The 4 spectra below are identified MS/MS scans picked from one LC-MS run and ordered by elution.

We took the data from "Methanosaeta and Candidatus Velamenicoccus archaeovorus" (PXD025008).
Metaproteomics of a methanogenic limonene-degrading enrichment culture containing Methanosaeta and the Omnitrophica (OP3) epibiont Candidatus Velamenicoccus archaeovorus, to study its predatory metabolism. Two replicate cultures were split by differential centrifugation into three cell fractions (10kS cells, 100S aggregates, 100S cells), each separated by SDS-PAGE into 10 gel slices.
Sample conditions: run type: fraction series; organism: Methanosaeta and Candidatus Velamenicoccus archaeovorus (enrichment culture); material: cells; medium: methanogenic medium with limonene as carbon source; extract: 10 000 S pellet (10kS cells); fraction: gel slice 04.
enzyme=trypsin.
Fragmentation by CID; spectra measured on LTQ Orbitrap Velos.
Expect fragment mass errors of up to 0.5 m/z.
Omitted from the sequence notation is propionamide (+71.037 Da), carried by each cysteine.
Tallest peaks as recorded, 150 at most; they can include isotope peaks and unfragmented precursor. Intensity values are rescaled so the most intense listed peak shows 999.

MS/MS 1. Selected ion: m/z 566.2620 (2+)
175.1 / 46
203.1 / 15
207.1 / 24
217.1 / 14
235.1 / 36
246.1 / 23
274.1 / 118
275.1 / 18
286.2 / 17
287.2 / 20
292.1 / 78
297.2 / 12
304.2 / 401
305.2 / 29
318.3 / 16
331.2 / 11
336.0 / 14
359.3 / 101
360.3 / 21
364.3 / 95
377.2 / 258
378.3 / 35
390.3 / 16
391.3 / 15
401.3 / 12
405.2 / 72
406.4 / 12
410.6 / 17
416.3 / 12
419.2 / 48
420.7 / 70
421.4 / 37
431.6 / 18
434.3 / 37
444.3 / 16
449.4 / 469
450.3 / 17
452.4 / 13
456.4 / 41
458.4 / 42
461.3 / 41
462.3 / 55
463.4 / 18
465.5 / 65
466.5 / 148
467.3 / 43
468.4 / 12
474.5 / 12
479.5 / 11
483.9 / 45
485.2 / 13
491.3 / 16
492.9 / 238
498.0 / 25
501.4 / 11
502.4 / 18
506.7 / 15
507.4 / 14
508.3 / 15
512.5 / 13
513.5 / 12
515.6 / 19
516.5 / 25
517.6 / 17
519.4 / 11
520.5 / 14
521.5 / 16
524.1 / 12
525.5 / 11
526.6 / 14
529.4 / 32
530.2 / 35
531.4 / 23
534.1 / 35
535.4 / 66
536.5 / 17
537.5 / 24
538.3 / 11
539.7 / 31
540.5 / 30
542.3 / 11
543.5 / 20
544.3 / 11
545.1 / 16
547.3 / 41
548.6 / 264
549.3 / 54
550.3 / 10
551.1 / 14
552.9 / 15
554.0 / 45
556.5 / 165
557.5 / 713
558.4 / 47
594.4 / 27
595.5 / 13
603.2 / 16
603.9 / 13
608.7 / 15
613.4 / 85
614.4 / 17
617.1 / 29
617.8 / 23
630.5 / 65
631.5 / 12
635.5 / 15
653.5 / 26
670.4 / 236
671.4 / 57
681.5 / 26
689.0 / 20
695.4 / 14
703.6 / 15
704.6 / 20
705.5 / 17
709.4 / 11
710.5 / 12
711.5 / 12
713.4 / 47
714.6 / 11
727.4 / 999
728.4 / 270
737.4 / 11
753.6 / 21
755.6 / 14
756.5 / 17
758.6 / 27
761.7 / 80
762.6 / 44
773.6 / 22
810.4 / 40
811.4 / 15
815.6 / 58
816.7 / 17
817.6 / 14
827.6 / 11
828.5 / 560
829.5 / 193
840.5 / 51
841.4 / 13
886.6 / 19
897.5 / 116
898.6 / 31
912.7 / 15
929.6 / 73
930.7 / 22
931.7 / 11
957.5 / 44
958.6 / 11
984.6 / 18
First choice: FSGIGGGHDER (prob. 99%)
Formula: C47H70N16O17; Calculated monoisotopic mass: 1130.5105 Da; Backbone bonds with an ion: 9 of 10
Explained peaks: a2 = 207.1, b3-H2O = 274.1, y2-NH3 = 287.2, b3 = 292.1, y2 = 304.2, y7++ = 364.3, a4 = 377.2, b4 = 405.2, y3 = 419.2, a5 = 434.3, y9++ = 449.4, b5 = 462.3, b5 isotope = 463.4, y10++ = 492.9, precursor-H2O++ = 557.5, y5 = 613.4, y5 isotope = 614.4, y6 = 670.4, y6 isotope = 671.4, b8 = 713.4, b8 isotope = 714.6, y7 = 727.4, y7 isotope = 728.4, b9-H2O = 810.4, b9-H2O isotope = 811.4, b9 = 828.5, b9 isotope = 829.5, y8 = 840.5, y8 isotope = 841.4, y9 = 897.5, y9 isotope = 898.6, b10 = 957.5, b10 isotope = 958.6

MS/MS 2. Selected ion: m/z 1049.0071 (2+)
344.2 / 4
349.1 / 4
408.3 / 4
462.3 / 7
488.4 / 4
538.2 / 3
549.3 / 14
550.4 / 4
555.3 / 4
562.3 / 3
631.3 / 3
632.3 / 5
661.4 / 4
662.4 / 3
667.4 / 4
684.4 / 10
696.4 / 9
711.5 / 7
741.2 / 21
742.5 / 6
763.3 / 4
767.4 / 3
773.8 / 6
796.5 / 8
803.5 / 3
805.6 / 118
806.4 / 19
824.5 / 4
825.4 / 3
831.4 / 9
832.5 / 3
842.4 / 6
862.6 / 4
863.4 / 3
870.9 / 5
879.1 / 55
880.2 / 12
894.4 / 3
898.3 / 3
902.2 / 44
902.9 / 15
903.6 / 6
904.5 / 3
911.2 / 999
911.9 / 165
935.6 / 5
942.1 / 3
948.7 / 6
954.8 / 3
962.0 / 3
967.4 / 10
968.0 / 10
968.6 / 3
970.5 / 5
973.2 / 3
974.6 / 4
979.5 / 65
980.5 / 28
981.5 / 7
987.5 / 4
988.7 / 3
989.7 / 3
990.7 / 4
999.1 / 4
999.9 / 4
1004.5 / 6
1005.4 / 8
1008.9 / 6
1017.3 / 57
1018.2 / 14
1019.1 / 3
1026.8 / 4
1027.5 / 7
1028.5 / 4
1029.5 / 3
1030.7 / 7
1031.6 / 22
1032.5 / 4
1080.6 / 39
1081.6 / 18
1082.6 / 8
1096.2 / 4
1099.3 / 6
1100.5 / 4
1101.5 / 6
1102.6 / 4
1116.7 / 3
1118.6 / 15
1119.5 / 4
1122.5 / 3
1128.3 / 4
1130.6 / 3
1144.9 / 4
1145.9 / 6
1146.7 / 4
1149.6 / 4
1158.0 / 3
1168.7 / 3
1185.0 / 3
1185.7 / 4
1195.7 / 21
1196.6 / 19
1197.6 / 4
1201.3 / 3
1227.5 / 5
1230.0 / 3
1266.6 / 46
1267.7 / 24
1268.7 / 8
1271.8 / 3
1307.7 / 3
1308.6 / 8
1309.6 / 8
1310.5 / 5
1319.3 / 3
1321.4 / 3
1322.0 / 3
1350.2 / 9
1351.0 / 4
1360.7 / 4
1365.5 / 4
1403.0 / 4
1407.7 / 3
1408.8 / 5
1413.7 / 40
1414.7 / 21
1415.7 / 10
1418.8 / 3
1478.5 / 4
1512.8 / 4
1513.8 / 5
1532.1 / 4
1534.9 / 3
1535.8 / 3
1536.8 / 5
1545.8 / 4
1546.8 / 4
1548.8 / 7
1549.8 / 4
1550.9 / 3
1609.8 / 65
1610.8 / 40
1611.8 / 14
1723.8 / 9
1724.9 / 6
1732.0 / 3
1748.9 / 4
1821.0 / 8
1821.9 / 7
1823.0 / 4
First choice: YLPNPVM(ox)ADTPWFSLSSR (prob. 90%)
Formula: C96H141N23O28S; Calculated monoisotopic mass: 2096.0037 Da; Backbone bonds with an ion: 7 of 17
Explained peaks: y14++ = 805.6, y16++ = 911.2, y8 = 979.5, y8 isotope = 980.5, b9 = 1017.3, b9 isotope = 1018.2, y9 = 1080.6, y9 isotope = 1081.6, y10 = 1195.7, y10 isotope = 1196.6, y11 = 1266.6, y11 isotope = 1267.7, y12 = 1413.7, y12 isotope = 1414.7, y14 = 1609.8, y14 isotope = 1610.8

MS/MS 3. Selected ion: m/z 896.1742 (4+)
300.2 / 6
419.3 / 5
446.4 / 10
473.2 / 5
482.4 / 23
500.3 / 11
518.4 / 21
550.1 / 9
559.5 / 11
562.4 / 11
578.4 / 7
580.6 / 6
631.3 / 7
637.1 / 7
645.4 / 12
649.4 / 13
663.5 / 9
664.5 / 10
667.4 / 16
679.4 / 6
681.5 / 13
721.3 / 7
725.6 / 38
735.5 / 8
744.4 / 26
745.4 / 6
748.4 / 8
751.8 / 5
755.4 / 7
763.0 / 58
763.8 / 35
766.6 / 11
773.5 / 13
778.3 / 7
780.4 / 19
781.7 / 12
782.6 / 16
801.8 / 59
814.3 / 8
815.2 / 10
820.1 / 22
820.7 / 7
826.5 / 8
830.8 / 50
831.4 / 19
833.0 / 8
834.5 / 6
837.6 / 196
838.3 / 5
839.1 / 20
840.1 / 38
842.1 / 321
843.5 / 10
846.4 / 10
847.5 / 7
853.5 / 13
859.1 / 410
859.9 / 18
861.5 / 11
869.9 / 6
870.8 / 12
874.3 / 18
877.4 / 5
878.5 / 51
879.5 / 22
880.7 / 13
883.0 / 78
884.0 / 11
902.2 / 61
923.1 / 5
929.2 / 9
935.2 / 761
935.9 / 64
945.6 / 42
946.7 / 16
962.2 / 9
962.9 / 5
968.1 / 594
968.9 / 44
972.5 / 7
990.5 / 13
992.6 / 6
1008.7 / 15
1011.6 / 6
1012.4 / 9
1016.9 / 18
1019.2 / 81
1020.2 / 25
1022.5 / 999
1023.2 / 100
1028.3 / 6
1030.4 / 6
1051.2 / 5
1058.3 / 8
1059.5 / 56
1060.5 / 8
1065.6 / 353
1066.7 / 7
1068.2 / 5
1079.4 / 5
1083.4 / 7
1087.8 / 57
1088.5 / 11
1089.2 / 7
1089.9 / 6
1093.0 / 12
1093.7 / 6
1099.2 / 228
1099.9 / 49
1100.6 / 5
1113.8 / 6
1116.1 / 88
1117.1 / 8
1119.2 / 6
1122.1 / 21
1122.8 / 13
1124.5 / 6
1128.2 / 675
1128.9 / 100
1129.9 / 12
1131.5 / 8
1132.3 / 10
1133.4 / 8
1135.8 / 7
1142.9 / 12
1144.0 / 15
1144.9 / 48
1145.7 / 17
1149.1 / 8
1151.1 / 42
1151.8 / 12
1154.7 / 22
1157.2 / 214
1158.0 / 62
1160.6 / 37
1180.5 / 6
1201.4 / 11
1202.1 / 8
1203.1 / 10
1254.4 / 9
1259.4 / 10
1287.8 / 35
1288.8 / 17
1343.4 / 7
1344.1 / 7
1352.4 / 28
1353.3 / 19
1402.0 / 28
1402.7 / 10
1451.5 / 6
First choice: LSSTEYVVEGDDLHFVNNPAMQQFWDDIRR (prob. 99%)
Formula: C158H233N43O51S; Calculated monoisotopic mass: 3580.6681 Da; Backbone bonds with an ion: 12 of 29
Explained peaks: b5 = 518.4, y17+++ = 725.6, y21+++ = 859.1, y23+++ = 935.2, y15++ = 945.6, y24+++ = 968.1, y16++ = 1019.2, y25+++ = 1022.5, b10 = 1065.6, b10 isotope = 1066.7, y17++ = 1087.8, y27+++ = 1099.2, y28+++ = 1128.2, y29+++ = 1157.2, y21++ = 1287.8, y22++ = 1352.4

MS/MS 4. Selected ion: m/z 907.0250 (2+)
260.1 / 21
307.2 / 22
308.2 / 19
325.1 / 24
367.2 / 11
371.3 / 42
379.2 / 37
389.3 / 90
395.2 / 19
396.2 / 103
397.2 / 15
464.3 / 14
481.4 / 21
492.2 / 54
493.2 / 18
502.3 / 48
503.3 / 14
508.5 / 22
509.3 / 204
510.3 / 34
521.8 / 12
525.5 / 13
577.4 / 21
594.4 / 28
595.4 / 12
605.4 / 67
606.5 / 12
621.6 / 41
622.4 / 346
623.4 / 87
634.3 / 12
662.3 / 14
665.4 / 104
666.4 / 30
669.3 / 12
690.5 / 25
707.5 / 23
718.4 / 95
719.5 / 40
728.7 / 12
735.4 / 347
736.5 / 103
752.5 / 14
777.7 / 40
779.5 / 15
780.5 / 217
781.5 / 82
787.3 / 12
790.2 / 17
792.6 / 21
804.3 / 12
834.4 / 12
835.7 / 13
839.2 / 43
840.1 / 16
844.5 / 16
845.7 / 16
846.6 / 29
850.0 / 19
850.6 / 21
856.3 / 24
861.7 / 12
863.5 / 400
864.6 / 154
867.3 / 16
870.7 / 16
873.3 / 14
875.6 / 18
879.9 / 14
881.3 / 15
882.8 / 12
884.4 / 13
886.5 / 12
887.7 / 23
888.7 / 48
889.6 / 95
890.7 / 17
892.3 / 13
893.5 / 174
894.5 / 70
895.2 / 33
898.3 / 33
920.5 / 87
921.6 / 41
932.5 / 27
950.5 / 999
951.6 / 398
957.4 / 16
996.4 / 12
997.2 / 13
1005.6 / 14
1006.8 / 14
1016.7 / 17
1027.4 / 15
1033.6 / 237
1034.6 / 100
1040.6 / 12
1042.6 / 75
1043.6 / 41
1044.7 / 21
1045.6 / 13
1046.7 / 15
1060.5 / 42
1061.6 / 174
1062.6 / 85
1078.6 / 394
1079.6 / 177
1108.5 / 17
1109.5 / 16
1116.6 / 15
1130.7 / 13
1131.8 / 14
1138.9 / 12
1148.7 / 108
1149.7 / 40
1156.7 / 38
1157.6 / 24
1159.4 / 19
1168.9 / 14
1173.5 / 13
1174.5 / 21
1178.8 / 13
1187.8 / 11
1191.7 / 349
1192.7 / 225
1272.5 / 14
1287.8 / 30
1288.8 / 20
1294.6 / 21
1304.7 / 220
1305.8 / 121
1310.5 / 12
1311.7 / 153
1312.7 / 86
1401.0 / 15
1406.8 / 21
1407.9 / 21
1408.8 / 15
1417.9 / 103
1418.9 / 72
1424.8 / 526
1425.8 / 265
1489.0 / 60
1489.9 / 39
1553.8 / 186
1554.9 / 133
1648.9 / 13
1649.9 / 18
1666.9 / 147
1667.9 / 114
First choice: NPLAIILQGIDYLEIK (prob. 99%)
Formula: C85H141N19O24; Calculated monoisotopic mass: 1812.0397 Da; Backbone bonds with an ion: 13 of 15
Explained peaks: y2 = 260.1, b3-H2O = 307.2, b3 = 325.1, y3-H2O = 371.3, b4-NH3 = 379.2, y3 = 389.3, b4 = 396.2, b4 isotope = 397.2, a5 = 481.4, b5-NH3 = 492.2, b5-NH3 isotope = 493.2, y4 = 502.3, y4 isotope = 503.3, b5 = 509.3, b5 isotope = 510.3, a6 = 594.4, b6-NH3 = 605.4, b6-NH3 isotope = 606.5, b6 = 622.4, b6 isotope = 623.4, y5 = 665.4, y5 isotope = 666.4, a7 = 707.5, b7-NH3 = 718.4, b7-NH3 isotope = 719.5, b7 = 735.4, b7 isotope = 736.5, y6 = 780.5, y6 isotope = 781.5, b8-NH3 = 846.6, b8 = 863.5, b8 isotope = 864.6, y7 = 893.5, y7 isotope = 894.5, b9 = 920.5, b9 isotope = 921.6, y8-H2O = 932.5, y8 = 950.5, y8 isotope = 951.6, b10 = 1033.6, b10 isotope = 1034.6, y9-H2O = 1060.5, y9-NH3 = 1061.6, y9-NH3 isotope = 1062.6, y9 = 1078.6, y9 isotope = 1079.6, b11 = 1148.7, b11 isotope = 1149.7, y10-NH3 = 1174.5, y10 = 1191.7, y10 isotope = 1192.7, y11-NH3 = 1287.8, y11-NH3 isotope = 1288.8, b12-NH3 = 1294.6, y11 = 1304.7, y11 isotope = 1305.8, b12 = 1311.7, b12 isotope = 1312.7, b13-H2O = 1406.8, b13-NH3 = 1407.9, b13-NH3 isotope = 1408.8, y12 = 1417.9, y12 isotope = 1418.9, b13 = 1424.8, b13 isotope = 1425.8, y13 = 1489.0, y13 isotope = 1489.9, b14 = 1553.8, b14 isotope = 1554.9, b15 = 1666.9, b15 isotope = 1667.9